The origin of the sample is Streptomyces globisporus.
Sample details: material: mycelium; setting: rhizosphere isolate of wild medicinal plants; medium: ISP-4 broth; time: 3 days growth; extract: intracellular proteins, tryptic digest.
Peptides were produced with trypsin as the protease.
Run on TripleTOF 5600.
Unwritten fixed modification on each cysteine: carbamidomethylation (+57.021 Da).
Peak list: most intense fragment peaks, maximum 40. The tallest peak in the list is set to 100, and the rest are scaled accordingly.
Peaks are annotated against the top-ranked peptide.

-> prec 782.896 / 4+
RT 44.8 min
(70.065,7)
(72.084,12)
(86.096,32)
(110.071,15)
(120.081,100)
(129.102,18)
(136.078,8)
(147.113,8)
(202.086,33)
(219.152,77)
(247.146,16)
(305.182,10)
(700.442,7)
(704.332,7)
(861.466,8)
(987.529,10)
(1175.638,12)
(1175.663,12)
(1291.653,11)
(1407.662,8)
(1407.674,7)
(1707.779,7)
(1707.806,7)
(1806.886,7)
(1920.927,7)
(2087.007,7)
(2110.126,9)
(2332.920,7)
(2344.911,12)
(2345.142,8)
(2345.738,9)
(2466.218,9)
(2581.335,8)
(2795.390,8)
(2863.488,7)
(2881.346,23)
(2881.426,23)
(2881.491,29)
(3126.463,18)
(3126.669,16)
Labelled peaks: 147.113 -> y1 +K | 305.182 -> y3 +AS | 1175.663 -> y11 | 987.529 -> y18^2 | 1291.653 -> y24^2 | 2795.390 -> y26 +NV | 247.146 -> b2 +FV | 129.102 -> y1-H2O | 1707.806 -> b16-H2O | 219.152 -> a2 | 70.065 -> immonium P | 86.096 -> immonium L/I | 110.071 -> immonium H | 120.081 -> immonium F
Likeliest peptide: FVSNVDGADLHEAVRDLDPAETLFVIASK
Estimated confidence: 0.90
Theoretical neutral mass: 3127.5826 Da; Cleavages seen: 7 of 28; Protein: Glucose-6-phosphate isomerase (pgi, A0A927BKY3); Taxon: Streptomyces globisporus; Observed mass: 3127.555 Da; Order not fixed by the main ion series: F1-V2, N4-V5, D6-H11, E12-D18, P19-I26, A27-S28